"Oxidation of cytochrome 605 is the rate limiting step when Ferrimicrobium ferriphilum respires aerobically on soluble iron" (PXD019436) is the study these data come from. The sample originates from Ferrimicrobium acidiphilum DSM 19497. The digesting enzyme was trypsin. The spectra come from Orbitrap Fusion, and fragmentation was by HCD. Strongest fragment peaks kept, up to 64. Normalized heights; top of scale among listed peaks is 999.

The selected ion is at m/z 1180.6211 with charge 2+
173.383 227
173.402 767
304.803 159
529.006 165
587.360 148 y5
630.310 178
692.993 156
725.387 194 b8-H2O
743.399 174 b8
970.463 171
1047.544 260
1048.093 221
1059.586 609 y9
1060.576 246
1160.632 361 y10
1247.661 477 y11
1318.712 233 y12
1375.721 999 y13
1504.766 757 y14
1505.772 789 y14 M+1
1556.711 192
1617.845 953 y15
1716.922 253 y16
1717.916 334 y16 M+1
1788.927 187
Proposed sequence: LGATETAVIEGASTPFEVAEVLR (90%)
Share of listed intensity explained: 68%
Protein: Hydroxyacylglutathione hydrolase (gloB2, A0A0D8FVA7)
Protein positions: 271-293
Neutral mass: 2359.228 Da